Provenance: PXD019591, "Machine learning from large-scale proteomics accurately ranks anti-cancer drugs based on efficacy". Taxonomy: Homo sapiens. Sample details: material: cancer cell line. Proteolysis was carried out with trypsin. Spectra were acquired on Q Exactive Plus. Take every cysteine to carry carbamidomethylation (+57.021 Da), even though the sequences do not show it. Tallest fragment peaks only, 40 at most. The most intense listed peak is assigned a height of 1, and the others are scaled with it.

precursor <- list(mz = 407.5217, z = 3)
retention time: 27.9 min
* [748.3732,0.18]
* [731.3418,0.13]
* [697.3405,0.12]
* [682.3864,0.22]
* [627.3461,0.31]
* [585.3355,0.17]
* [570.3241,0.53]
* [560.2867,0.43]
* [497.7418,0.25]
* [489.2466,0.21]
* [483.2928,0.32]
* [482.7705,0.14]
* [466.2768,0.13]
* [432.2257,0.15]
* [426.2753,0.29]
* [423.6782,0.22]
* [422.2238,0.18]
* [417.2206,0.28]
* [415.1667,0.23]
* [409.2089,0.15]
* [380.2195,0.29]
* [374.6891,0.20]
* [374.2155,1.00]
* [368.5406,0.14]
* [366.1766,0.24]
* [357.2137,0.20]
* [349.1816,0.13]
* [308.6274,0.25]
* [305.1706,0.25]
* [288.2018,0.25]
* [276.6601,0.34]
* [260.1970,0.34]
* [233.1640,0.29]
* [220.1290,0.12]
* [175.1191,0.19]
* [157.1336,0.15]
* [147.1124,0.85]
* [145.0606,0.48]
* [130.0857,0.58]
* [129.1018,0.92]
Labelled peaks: y1 at 147.11; y4 at 432.23; y5 at 489.25; y6 at 560.29; y7 at 697.34; b8^2+ at 423.68; y1-H2O at 129.10; y1-NH3 at 130.09; y10-H3PO4^2+ at 497.74; b8-H3PO4 at 748.37; b8-H3PO4^2+ at 374.69; b8-NH3^2+ at 415.17
Top candidate: KDS(ph)IHAGGPMK
Estimated probability: 99%
Runners-up: none
Elemental formula: C48H82N15O18PS | Calculated monoisotopic mass: 1219.5421 Da | Share of listed intensity explained: 37% | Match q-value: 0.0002 | From protein: Serine/threonine-protein phosphatase 2B catalytic subunit gamma isoform (PPP3CC, P48454) | Location: 481-491 | Organism: Homo sapiens